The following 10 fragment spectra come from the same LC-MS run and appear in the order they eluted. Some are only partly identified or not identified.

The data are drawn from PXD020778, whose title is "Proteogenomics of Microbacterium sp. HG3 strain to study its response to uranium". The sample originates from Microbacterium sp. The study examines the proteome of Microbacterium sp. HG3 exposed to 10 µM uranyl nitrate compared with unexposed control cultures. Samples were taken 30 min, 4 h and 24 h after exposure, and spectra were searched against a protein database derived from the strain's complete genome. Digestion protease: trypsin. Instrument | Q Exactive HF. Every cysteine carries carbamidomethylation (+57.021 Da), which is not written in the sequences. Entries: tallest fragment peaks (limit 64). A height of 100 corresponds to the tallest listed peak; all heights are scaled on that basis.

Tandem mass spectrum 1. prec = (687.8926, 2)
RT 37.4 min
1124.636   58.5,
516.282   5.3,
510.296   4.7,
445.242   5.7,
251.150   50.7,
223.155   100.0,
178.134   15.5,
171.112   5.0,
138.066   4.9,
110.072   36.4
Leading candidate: HIPEVIAVAGGPSK, 60%
Neutral mass: 1373.771 Da
Fragment matches: 445.242 (y5+) | 516.282 (y6+) | 1124.636 (y12+) | 251.150 (b2+) | 223.155 (a2+) | 171.112 (internal-AV) | 110.072 (imm(H))

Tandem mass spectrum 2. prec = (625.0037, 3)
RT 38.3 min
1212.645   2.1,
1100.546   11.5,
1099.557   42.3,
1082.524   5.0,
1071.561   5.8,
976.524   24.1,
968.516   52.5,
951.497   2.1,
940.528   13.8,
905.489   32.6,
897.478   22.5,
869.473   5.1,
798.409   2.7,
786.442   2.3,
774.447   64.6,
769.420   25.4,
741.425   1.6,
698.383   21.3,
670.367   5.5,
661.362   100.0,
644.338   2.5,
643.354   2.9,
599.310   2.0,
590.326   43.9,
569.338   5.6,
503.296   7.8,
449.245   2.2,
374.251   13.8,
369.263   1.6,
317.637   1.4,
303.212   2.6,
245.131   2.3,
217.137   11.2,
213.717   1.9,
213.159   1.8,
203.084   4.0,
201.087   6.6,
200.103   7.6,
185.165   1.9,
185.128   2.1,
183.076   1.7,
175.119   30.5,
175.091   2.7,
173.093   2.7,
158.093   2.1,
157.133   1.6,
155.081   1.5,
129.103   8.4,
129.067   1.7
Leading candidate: VLRAEEAQAMIASEAKR, 99%
Elemental formula: C78H137N25O26S | Bonds covered: 14 of 16 | Neutral mass: 1871.989 Da
Fragment matches: 175.119 (y1+) | 303.212 (y2+) | 374.251 (y3+) | 503.296 (y4+) | 590.326 (y5+) | 661.362 (y6+) | 774.447 (y7+) | 905.489 (y8+) | 976.524 (y9+) | 213.159 (b2+) | 369.263 (b3+) | 569.338 (b5+) | 698.383 (b6+) | 769.420 (b7+) | 897.478 (b8+) | 449.245 (b8++) | 968.516 (b9+) | 1099.557 (b10+) | 1212.645 (b11+) | 158.093 (y1-NH3+) | 643.354 (y6-H2O+) | 644.338 (y6-NH3+) | 951.497 (b9-NH3+) | 1082.524 (b10-NH3+) | 185.165 (a2+) | 741.425 (a7+) | 1071.561 (a10+) | 157.133 (internal-IA-CO) | 173.093 (internal-AE-CO) | 175.091 (internal-AM-CO) | 183.076 (internal-AE-H2O) | 185.128 (internal-IA) | 200.103 (internal-AQ) | 201.087 (internal-AE) | 203.084 (internal-AM) | 217.137 (internal-MI-CO) | 245.131 (internal-MI)

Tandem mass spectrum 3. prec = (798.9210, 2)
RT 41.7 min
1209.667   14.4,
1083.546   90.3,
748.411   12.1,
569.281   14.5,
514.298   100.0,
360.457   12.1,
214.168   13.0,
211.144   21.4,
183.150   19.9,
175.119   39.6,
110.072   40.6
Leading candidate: GSSRPLLAGEDPLER, 60%
Neutral mass: 1595.827 Da
Fragment matches: 175.119 (y1+) | 514.298 (y4+) | 1209.667 (y11+) | 1083.546 (b11+) | 183.150 (internal-PL-CO) | 211.144 (internal-PL)

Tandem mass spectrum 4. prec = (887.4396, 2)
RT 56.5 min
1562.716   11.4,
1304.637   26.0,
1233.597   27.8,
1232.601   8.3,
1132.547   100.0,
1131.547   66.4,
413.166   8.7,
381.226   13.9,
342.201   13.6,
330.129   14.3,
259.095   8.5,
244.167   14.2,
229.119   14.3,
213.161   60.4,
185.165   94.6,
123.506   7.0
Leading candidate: IVEEATPEEFFTHPK, 90%
Elemental formula: C82H120N18O26 | Bonds covered: 6 of 14 | Neutral mass: 1772.865 Da
Fragment matches: 244.167 (y2+) | 381.226 (y3+) | 1131.547 (y9+) | 1232.601 (y10+) | 213.161 (b2+) | 342.201 (b3+) | 185.165 (a2+) | 229.119 (internal-VE) | 259.095 (internal-EE) | 330.129 (internal-EEA)

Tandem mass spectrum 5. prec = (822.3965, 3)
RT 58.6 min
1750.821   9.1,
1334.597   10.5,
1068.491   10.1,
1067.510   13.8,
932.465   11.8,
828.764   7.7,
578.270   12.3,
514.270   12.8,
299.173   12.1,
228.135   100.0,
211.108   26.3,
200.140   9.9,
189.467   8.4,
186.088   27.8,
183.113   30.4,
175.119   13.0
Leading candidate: INAGGTTVVM[+15.9949]ATHEAGFVDQM[+15.9949]QR, 90%
Elemental formula: C102H165N31O36S2 | Bonds covered: 6 of 22 | Neutral mass: 2464.168 Da
Fragment matches: 175.119 (y1+) | 578.270 (y4+) | 1067.510 (y9+) | 228.135 (b2+) | 299.173 (b3+) | 514.270 (b6+) | 932.465 (y8-CH4SO+) | 211.108 (b2-NH3+) | 200.140 (a2+) | 186.088 (internal-NA)

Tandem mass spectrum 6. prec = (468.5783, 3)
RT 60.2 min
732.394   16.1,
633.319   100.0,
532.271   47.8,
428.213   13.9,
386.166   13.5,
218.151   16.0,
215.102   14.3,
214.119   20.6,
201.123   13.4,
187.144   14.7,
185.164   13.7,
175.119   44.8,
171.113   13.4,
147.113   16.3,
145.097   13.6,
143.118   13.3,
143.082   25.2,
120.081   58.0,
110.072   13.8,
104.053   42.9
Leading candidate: GGVIMDVVTADQAK, 90%
Elemental formula: C59H102N16O21S | Bonds covered: 6 of 13 | Neutral mass: 1402.713 Da
Fragment matches: 147.113 (y1+) | 218.151 (y2+) | 532.271 (y5+) | 633.319 (y6+) | 732.394 (y7+) | 214.119 (b3+) | 201.123 (y2-NH3+) | 215.102 (internal-DV) | 386.166 (internal-ADQA) | 104.053 (imm(M))

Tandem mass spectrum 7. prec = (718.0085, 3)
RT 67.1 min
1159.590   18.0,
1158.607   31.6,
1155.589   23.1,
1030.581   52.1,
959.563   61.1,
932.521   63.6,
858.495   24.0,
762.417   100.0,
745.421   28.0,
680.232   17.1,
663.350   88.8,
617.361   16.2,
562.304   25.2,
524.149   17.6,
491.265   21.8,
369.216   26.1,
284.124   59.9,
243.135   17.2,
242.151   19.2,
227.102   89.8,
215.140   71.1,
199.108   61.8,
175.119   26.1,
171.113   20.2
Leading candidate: TDM[+15.9949]CVGIGGSPEGIVTACAIK, 90%
Elemental formula: C88H150N24O32S3 | Bonds covered: 8 of 20 | Neutral mass: 2151.004 Da
Fragment matches: 491.265 (y4+) | 562.304 (y5+) | 663.350 (y6+) | 762.417 (y7+) | 932.521 (y9+) | 1158.607 (y11+) | 524.149 (b4+) | 680.232 (b6+) | 284.124 (internal-PEG)

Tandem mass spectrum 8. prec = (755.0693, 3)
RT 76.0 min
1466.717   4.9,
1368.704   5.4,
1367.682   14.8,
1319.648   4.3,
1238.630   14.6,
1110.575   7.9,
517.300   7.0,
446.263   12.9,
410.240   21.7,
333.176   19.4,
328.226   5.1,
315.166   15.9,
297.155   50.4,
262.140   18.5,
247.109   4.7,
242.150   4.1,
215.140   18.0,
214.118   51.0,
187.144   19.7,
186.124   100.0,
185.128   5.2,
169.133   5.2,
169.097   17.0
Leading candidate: NVTILAGAGVEGAHDEVIALADK, 90%
Elemental formula: C98H163N27O34 | Bonds covered: 9 of 22 | Neutral mass: 2262.186 Da
Fragment matches: 262.140 (y2+) | 333.176 (y3+) | 446.263 (y4+) | 517.300 (y5+) | 1110.575 (y10+) | 1238.630 (y12+) | 1367.682 (y13+) | 214.118 (b2+) | 315.166 (b3+) | 297.155 (b3-H2O+) | 410.240 (b4-H2O+) | 186.124 (a2+) | 185.128 (internal-LA) | 187.144 (internal-TI-CO) | 215.140 (internal-TI) | 242.150 (internal-LAG)

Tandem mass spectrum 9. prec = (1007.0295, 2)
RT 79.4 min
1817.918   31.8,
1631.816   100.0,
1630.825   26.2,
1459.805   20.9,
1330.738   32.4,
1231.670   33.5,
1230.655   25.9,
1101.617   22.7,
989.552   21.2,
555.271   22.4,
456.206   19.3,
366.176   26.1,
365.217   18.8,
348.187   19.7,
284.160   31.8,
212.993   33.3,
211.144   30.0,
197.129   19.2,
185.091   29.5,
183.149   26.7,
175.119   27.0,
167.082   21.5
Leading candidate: VPSVGDEVELDTGTLQVVR, 90%
Elemental formula: C86H145N23O32 | Bonds covered: 7 of 18 | Neutral mass: 2012.044 Da
Fragment matches: 175.119 (y1+) | 1101.617 (y10+) | 1230.655 (y11+) | 1630.825 (y15+) | 197.129 (b2+) | 284.160 (b3+) | 555.271 (b6+) | 365.217 (b4-H2O+) | 456.206 (internal-PSVGD)

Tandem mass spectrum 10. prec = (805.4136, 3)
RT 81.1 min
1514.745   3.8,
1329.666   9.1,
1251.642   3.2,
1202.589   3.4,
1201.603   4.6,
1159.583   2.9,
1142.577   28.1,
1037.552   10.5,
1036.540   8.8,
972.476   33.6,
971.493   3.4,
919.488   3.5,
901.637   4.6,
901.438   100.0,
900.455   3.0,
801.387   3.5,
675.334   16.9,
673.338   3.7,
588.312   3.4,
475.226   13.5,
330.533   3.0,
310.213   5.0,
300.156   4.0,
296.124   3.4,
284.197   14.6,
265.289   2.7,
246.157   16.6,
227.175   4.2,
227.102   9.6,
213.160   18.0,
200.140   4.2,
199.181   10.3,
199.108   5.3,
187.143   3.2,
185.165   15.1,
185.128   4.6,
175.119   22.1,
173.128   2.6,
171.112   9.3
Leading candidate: TKADAWQVASTLGIAPESLGQDR, 99%
Elemental formula: C104H168N30O36 | Bonds covered: 13 of 22 | Neutral mass: 2413.219 Da
Fragment matches: 175.119 (y1+) | 475.226 (y4+) | 588.312 (y5+) | 675.334 (y6+) | 901.438 (y8+) | 972.476 (y9+) | 1142.577 (y11+) | 673.338 (b6+) | 801.387 (b7+) | 900.455 (b8+) | 971.493 (b9+) | 1159.583 (b11+) | 1329.666 (b13+) | 171.112 (internal-VA) | 185.128 (internal-IA) | 199.108 (internal-PE-CO) | 200.140 (internal-KA) | 227.102 (internal-PE) | 284.197 (internal-LGI)